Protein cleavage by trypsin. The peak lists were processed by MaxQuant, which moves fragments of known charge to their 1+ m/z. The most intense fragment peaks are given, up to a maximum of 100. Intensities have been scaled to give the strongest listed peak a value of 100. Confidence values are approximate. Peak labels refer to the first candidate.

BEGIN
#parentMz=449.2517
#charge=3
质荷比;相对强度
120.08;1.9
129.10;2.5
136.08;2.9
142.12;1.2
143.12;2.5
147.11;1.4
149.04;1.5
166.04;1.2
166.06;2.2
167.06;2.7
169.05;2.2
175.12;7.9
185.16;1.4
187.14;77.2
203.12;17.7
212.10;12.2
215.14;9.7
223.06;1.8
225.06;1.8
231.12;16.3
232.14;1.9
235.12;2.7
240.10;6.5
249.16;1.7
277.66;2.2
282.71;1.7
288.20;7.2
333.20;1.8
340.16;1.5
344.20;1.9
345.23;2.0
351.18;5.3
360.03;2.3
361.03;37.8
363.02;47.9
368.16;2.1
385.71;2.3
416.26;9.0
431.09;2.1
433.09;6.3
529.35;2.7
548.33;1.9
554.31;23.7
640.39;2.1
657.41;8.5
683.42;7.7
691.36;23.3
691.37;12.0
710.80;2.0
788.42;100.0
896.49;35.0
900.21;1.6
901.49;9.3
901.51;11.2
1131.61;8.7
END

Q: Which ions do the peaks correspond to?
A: y1 175.12; y2 288.20; y4 554.31; y4^2 277.66; y5 691.36; y6 788.42; y7 901.51; y9 1131.61; b2 215.14; y6-H2O^2 385.71; a2 187.14; int. MV-CO 203.12; int. MV 231.12; int. PH 235.12; int. IMV 344.20

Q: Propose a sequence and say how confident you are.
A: {"TIMVLPHHELR": 0.99}

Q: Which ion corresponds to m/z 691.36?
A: The peak at m/z 691.36 is y5: the last 5 residues (HHELR), charge 1+.

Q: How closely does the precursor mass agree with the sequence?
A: -0.3 ppm, based on a calculated m/z of 449.2518.

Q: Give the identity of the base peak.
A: m/z 788.42 is due to y6, that is, the last 6 residues (PHHELR), charge 1+.